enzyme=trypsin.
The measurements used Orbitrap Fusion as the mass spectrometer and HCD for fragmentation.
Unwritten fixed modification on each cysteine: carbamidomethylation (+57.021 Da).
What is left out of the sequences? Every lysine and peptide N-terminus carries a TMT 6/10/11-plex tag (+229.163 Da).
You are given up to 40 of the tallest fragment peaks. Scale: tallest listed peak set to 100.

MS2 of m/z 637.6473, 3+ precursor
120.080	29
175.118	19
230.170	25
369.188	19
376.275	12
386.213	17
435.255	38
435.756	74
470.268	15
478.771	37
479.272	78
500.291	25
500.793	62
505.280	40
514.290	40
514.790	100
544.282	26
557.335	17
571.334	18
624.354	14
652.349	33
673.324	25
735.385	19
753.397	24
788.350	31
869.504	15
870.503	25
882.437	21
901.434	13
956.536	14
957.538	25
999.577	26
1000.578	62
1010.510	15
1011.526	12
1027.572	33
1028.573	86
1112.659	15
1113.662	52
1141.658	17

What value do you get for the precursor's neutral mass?
M = (m/z − 1.00728) × 3 = 1909.920 Da.

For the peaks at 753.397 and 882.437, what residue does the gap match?
Observed difference: 129.040. Matching residue: glutamate (E). Residue mass: 129.043.

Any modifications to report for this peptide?
Nope.

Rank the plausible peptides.
- TSSFTEQLDEGTPNR	99%

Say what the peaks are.
175.118 y1 | 386.213 y3 | 544.282 y5 | 673.324 y6 | 788.350 y7 | 901.434 y8 | 505.280 b3 | 652.349 b4 | 753.397 b5 | 882.437 b6 | 369.188 y3-NH3 | 735.385 b5-H2O | 624.354 a4 | 120.080 imm(F) | 230.170 tag ion

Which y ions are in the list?
y1, y3, y5, y6, y7 and y8.

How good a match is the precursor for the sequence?
Theoretical m/z = 637.6480, thus error = -1.0 ppm.